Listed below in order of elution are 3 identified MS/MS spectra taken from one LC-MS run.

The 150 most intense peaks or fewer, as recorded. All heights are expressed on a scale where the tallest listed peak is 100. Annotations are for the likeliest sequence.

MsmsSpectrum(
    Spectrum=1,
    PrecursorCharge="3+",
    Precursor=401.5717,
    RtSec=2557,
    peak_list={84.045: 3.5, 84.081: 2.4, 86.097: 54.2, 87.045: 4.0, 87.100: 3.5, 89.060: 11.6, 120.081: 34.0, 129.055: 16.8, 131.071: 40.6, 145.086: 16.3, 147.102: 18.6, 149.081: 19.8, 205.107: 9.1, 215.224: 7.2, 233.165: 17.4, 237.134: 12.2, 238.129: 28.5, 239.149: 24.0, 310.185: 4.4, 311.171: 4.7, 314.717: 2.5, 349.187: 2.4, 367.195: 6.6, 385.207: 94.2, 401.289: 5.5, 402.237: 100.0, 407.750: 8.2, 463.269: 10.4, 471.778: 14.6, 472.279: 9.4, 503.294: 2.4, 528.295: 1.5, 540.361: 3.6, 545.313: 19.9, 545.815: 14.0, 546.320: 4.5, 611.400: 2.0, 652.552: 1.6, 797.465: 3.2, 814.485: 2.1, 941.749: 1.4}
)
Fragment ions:
mz,ion
314.717,y_5++
814.485,y_7 +GE
407.750,y_7++
471.778,y_8++ +Q
545.313,y_9++ +F
540.361,y_4-NH3
611.400,y_5-NH3
797.465,y_7-NH3
463.269,y_8-NH3++
233.165,a_2
84.045,Imm-E-H2O
86.097,Imm-L/I
120.081,Imm-F
87.100,Imm-L/I iso1
472.279,y_8++ iso1
545.815,y_9++ iso1
546.320,y_9++ iso2
ID: IFQGEALLRR (confidence 90%)

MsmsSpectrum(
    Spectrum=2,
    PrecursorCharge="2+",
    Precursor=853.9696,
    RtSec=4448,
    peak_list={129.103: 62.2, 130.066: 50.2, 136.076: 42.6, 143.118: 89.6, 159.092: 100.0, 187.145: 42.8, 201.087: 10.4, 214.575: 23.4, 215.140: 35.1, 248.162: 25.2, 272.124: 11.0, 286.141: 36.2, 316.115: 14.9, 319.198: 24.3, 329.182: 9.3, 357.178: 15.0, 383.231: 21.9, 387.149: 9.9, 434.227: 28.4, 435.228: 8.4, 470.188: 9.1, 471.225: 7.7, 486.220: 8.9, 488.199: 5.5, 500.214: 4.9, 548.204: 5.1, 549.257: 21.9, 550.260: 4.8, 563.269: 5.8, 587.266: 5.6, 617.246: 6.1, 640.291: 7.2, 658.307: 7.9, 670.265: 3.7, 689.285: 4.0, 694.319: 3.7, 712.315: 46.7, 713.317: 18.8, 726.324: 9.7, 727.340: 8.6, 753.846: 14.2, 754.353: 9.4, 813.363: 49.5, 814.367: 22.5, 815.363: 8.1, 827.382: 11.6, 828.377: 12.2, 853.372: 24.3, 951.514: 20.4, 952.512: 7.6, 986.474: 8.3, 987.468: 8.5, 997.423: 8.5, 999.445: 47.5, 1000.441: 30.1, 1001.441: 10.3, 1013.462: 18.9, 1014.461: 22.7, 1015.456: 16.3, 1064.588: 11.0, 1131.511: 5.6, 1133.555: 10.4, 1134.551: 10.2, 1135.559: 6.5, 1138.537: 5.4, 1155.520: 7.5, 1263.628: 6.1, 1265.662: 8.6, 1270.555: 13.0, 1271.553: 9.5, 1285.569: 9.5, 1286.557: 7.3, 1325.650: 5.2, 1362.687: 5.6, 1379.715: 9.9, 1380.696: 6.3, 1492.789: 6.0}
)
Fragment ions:
mz,ion
951.514,y_8
1064.588,y_9 +I
1265.662,y_11 +SN
1379.715,y_12 +N
1492.789,y_13 +I
215.140,b_2 +TI
129.103,y_1-H2O
1362.687,y_12-NH3
187.145,a_2
952.512,y_8 iso1
ID: TIINSNITDTNFLIK (confidence 90%)

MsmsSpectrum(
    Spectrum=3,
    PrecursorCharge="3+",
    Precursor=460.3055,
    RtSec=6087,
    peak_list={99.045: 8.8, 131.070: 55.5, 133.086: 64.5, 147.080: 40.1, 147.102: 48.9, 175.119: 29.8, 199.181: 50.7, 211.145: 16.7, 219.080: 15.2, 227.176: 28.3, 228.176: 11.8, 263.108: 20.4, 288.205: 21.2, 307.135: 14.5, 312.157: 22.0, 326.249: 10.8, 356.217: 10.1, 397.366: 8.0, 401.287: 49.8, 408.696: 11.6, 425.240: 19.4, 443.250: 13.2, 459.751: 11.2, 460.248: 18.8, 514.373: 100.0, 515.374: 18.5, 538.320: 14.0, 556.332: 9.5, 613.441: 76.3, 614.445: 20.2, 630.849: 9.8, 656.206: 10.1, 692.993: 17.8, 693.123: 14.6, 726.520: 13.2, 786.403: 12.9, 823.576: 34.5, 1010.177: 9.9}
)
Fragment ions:
mz,ion
175.119,y_1 +R
288.205,y_2 +L
401.287,y_3 +L
514.373,y_4 +I
613.441,y_5 +V
726.520,y_6 +L
823.576,y_7 +P
227.176,b_2 +LL
356.217,b_3 +E
443.250,b_4 +S
556.332,b_5 +I
425.240,b_4-H2O
538.320,b_5-H2O
199.181,a_2
211.145,IP internal
515.374,y_4 iso1
614.445,y_5 iso1
ID: LLESIPLVILLR (confidence 99%)

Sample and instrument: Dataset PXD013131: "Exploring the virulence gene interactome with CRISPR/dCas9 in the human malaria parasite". Species: Plasmodium falciparum 3D7. Formaldehyde cross-linked ring-stage parasites, nuclear chromatin sonicated, anti-HA immunoprecipitation of dCas9-3HA, on-bead trypsin/LysC digestion, C18 StageTip desalting; nanoLC-MS/MS data-dependent label-free on Q Exactive HF-X. Experimental condition: strain: 3D7. Digestion of the proteins employed trypsin. The instrument in this experiment was Q Exactive HF-X; ions were fragmented by HCD.